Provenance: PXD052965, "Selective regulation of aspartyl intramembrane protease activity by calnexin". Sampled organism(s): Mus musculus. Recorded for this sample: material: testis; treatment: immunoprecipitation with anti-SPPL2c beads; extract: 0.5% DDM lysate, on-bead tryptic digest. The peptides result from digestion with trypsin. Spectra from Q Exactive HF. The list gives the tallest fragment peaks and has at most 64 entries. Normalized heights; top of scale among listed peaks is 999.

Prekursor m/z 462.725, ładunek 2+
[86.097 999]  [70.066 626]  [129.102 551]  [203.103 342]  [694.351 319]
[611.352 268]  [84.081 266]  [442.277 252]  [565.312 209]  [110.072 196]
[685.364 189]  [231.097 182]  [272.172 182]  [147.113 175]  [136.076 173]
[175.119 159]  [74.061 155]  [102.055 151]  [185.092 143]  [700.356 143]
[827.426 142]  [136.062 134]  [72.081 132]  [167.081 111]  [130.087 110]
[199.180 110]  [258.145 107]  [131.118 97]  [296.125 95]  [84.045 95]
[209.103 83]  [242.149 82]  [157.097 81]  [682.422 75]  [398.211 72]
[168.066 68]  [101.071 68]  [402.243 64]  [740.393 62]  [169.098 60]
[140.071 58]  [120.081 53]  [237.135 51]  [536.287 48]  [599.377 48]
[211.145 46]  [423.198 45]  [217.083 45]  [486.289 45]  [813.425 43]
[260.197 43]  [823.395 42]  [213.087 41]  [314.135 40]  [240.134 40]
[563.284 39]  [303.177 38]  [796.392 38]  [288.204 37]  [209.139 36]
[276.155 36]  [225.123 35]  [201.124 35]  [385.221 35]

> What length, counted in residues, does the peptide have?
7 amino acid residues.

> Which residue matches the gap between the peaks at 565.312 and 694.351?
The interval measures 129.039 and matches glutamate (E), residue mass 129.043.

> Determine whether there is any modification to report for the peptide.
No reportable modification.

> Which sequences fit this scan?
TEENYIR
Reliability: strong, 95%

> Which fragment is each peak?
- imm L/I, 86.10
- a2, 203.10
- y5, 694.35
- y4, 565.31
- b2, 231.10
- imm Y, 136.08
- y1, 175.12
- a1, 74.06
- imm E, 102.06
- imm E-H2O, 84.05
- y6, 823.40
- b2-H2O, 213.09
- y2, 288.20

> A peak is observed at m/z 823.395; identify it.
m/z: 823.395 | Ion: y6 | Description: the last 6 residues (EENYIR), charge 1+

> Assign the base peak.
The peak at m/z 86.097 is assigned to imm L/I, which represents the immonium ion of leucine or isoleucine.